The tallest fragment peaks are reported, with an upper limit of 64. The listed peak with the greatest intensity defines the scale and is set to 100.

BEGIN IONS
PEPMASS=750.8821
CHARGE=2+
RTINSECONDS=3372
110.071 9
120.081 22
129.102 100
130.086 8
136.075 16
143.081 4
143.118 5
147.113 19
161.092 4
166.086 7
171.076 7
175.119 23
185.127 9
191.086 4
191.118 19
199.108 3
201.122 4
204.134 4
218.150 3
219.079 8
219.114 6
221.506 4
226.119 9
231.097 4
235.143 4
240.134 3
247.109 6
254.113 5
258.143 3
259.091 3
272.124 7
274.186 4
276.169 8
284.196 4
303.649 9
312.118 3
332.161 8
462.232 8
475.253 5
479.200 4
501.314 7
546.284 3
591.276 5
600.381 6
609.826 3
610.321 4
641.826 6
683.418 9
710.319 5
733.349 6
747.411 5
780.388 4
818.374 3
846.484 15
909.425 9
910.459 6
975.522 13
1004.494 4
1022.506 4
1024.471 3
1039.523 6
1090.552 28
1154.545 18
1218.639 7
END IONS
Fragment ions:
- 175.12: y1 +R
- 274.19: y2 +V
- 501.31: y4 +NL
- 600.38: y5 +V
- 747.41: y6 +M[Oxidation]
- 1039.52: y8 +EY
- 1154.55: y9 +D
- 641.83: y10++ +K
- 219.11: b2 +AF
- 462.23: b4 +KD
- 591.28: b5 +E
- 683.42: y6-CH4SO
- 846.48: y7-CH4SO
- 975.52: y8-CH4SO
- 1090.55: y9-CH4SO
- 1218.64: y10-CH4SO
- 609.83: y10-CH4SO++
- 191.12: a2
- 120.08: imm. F
- 136.08: imm. Y
First choice: AFKDEYM[Oxidation]VNLVR
Chance of being right: 0.90
Alternative assignments: none found
Modifications: oxidation on M7
Theoretical neutral mass: 1499.7443 Da
Mass error: +3.6 ppm
Intensity explained: 40%
Bonds covered: 9 of 11
From protein: Large ribosomal subunit protein mL39 (MRPL39, Q9NYK5)
Precursor neutral mass: 1499.750 Da
Probably co-isolated: STTSTIESFAAQEK, 2+, precursor 750.37. Ions: y1 147.11, y4 475.25, y5 546.28, y7 780.39, y8 909.43

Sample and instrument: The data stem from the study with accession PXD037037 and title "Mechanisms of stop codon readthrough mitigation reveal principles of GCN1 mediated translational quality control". The study's record names Caenorhabditis elegans and Homo sapiens. Protease: trypsin. The measurements used Q Exactive HF as the mass spectrometer and HCD for fragmentation.